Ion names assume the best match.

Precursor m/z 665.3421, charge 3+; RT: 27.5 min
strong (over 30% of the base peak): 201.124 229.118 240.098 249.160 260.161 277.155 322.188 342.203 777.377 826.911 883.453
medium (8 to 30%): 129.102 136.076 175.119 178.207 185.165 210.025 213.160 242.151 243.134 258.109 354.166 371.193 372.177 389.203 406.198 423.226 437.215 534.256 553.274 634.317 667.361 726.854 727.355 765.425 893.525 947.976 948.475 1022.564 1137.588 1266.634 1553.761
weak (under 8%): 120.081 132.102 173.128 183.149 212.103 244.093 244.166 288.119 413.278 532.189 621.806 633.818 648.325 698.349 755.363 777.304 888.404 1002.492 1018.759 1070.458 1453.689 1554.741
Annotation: 175.119 = y1 +R; 553.274 = y4 +YSQ; 765.425 = y6 +VL; 893.525 = y7 +K; 1022.564 = y8 +E; 1137.588 = y9 +D; 1266.634 = y10 +E; 633.818 = y10++; 698.349 = y11++ +E; 726.854 = y12++ +G; 777.377 = y13++ +T; 826.911 = y14++ +V; 883.453 = y15++ +L; 947.976 = y16++ +E; 229.118 = b2 +VE; 342.203 = b3 +L; 201.124 = a2; 185.165 = int. LV-CO; 213.160 = int. LV; 243.134 = int. EL; 249.160 = int. LY-CO; 277.155 = int. LY; 288.119 = int. TGE; 136.076 = imm(Y); 634.317 = y10++ M+1; 727.355 = y12++ M+1; 948.475 = y16++ M+1
Peptide call: VELVTGEEDEKVLYSQR
Match probability: 99%
Mods: none; Formula: C86H140N22O32; Explained intensity: 61%; Bond coverage: 13 of 16; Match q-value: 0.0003; Source protein: E3 SUMO-protein ligase RanBP2 (RANBP2, P49792); Protein's organism: Homo sapiens

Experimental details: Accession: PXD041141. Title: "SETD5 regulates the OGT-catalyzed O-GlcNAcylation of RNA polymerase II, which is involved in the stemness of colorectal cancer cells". Biological source: Homo sapiens. Sample details: material: cells; genotype: overexpression of Flag-tagged SETD5 and OGT; treatment: Thiamet-G (OGA inhibitor); extract: anti-FLAG immunoprecipitation, SETD5 gel band in-gel tryptic digest. The sample was digested using trypsin. The peptide ions were fragmented by HCD; the mass spectrometer was Orbitrap Fusion Lumos.